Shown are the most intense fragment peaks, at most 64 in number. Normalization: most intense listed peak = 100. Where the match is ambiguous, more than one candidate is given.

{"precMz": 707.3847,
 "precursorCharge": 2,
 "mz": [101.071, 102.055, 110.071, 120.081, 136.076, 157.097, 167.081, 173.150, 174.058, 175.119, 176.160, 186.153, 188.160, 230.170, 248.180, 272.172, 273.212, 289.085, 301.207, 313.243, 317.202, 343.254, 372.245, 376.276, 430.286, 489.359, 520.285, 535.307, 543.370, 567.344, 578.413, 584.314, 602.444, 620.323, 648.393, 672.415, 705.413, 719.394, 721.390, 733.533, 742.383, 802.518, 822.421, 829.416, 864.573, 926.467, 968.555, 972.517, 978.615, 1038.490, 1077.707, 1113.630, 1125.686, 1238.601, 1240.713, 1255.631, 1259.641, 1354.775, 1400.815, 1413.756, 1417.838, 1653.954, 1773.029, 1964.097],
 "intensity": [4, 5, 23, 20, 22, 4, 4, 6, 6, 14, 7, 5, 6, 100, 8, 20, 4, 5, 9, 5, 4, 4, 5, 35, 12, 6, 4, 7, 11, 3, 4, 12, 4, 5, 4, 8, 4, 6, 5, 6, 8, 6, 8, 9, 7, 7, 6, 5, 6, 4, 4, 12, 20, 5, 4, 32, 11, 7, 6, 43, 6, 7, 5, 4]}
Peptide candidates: {"[+42.0106]-MDFNMK[+229.1629]K[+229.1629]": "confident"}
Elemental formula: C57[13C]8H106N12[15N]2O16S2
Calculated mass: 1412.7562 Da
Error: -0.9 ppm
Share of listed intensity explained: 39%
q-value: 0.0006
Source protein: Endophilin-B2 (SH3GLB2, Q9NR46)
Neutral mass: 1412.755 Da
Stretches of unproven order: none
Peaks accounted for:
- F immonium, 120.08
- b1, 174.06
- intact tag, 230.17
- b2, 289.09
- y1, 376.28
- y2, 733.53
- y3, 864.57
- y4, 978.62
- b6, 1038.49
- y5, 1125.69
- y6, 1240.71
- precursor, 1413.76

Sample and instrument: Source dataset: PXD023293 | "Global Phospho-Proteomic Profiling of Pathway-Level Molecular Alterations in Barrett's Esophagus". Organism of origin: Homo sapiens. Recorded for this sample: material: esophageal biopsy; multiplexed: Barrett's esophagus, paired adjacent normal and non-Barrett's control biopsies. Protein digestion was performed with trypsin. For these measurements the instrument was Q Exactive HF-X. The peak lists were processed by MaxQuant, which moves fragments of known charge to their 1+ m/z.